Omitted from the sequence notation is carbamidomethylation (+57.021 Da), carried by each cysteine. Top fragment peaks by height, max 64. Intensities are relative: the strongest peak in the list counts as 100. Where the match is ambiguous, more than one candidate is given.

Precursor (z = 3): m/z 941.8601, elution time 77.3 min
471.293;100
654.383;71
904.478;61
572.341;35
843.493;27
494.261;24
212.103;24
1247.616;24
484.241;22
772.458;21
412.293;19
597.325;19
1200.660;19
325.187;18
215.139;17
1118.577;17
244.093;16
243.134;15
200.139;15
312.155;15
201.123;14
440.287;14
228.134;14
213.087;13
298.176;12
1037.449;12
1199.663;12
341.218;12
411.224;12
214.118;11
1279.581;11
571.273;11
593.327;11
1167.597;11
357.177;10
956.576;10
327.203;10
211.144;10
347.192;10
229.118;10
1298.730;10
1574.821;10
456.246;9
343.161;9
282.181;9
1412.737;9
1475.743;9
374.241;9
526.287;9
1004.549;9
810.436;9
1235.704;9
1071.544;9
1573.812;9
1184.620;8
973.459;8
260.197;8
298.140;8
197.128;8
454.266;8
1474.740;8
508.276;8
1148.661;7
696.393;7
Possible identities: {"GLLGVTTNSNNLIDIVNELASLTPNIK": "90%"}
PTMs: none; Elemental formula: C123H211N33O42; Calculated mass: 2822.5389 Da; Precursor error: +6.9 ppm; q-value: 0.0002; Source protein: AAA+ ATPase domain-containing protein (VSAL_II0743, B6ES13); Species: Aliivibrio salmonicida; Order not shown by the fragments: G1-G4, T6-N11, I13-D14, N17-E18, S21-L22, I26-K27
Assigned peaks:
y2: 260.197
int(PNI): 325.187
int(IVN): 327.203
b4: 341.218
int(VNE): 343.161
int(NEL): 357.177
y3: 374.241
a5: 412.293
b5: 440.287
y4-17: 454.266
int(NLID): 456.246
y4: 471.293
y5: 572.341
y7: 772.458
y8: 843.493
y9: 956.576
b11: 1071.544
b12-17: 1167.597
b12: 1184.620
y11: 1199.663
y12: 1298.730
b14: 1412.737

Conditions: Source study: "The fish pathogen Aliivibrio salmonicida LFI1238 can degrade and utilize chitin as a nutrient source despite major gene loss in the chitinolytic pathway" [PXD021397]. The sample comes from Aliivibrio salmonicida LFI1238. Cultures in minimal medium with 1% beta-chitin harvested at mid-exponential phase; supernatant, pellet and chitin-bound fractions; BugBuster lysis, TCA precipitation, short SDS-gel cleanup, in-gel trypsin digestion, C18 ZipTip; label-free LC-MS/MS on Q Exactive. Sample conditions: strain: LFI1238; medium: minimal medium with 1% beta-chitin as sole carbon source; time: mid-exponential phase. The digest was prepared with trypsin. Acquired on Q Exactive with HCD.